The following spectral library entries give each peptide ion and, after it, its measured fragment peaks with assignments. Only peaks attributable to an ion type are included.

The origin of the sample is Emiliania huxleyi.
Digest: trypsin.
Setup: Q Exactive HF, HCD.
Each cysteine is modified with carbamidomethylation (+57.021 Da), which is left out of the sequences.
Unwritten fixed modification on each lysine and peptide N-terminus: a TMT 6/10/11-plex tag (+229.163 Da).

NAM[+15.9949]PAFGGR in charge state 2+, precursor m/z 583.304
[112.087,9] = R-NH3 immonium
[120.081,24] = F immonium
[158.093,34] = y1-NH3
[175.119,48] = y1
[215.114,7] = y2-NH3
[230.170,93] = cleaved tag
[272.136,12] = y3-NH3
[316.219,37] = a1
[344.213,40] = b1
[387.256,17] = a2
[415.251,37] = b2
[419.204,9] = y4-NH3
[498.288,33] = b3-CH4SO
[551.305,100] = precursor-CH4SO^2+
[587.294,5] = y6-NH3
[604.321,22] = y6
[666.378,19] = b5-CH4SO
[687.357,8] = y7-CH4SO
[758.395,7] = y8-CH4SO
[813.446,5] = b6-CH4SO
Assignment confidence: confident, 99%

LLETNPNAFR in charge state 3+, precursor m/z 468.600
[102.056,7] = E immonium
[120.081,26] = F immonium
[158.093,14] = y1-NH3
[175.119,45] = y1
[212.103,14] = internal NP
[230.170,100] = cleaved tag
[283.140,9] = internal PNA
[302.664,8] = y5^2+
[315.259,20] = a1
[322.188,6] = y2
[343.254,62] = b1
[393.224,14] = y3
[428.344,6] = a2
[456.339,37] = b2
[490.241,11] = y4-NH3
[507.268,21] = y4
[585.381,19] = b3
[604.320,21] = y5
[668.418,6] = b4-H2O
Assignment confidence: confident, 99%

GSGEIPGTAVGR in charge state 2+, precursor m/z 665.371
[158.093,13] = y1-NH3
[175.119,30] = y1
[215.114,5] = y2-NH3
[230.170,100] = cleaved tag
[238.119,17] = internal PGT-H2O
[256.129,9] = internal PGT
[287.192,10] = b1
[327.166,9] = internal PGTA
[374.223,5] = b2
[426.235,4] = internal PGTAV
[431.245,5] = b3
[532.293,11] = a4
[560.288,42] = b4
[645.377,7] = a5
[657.368,12] = y7
[673.372,23] = b5
[770.453,6] = y8
Assignment confidence: confident, 99%

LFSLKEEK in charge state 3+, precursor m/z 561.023
[120.081,27] = F immonium
[230.170,100] = cleaved tag
[315.260,11] = a1
[343.254,19] = b1
[376.276,43] = y1
[490.323,5] = b2
[505.318,7] = y2
[577.355,5] = b3
[596.371,4] = y6^2+
[634.362,5] = y3
[669.906,6] = y7^2+
Assignment confidence: confident, 99%

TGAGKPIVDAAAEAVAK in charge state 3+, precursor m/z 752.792
[230.170,100] = cleaved tag
[331.218,7] = b1
[376.276,30] = y1
[388.239,5] = b2
[437.282,19] = b5^2+
[447.313,28] = y2
[542.350,11] = b7^2+
[546.382,10] = y3
[617.419,13] = y4
[649.398,46] = b9^2+
[684.917,10] = b10^2+
[720.435,9] = b11^2+
[817.499,6] = y6
[959.573,8] = y8
Assignment confidence: confident, 99%

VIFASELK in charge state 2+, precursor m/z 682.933
[120.081,8] = F immonium
[230.171,100] = cleaved tag
[301.244,15] = a1
[329.239,23] = b1
[376.276,25] = y1
[414.328,2] = a2
[442.323,12] = b2
[489.360,7] = y2
[589.392,5] = b3
[660.429,3] = b4
[705.434,3] = y4
[776.472,3] = y5
[876.505,2] = b6
[923.541,3] = y6
[1036.627,4] = y7
Assignment confidence: confident, 99%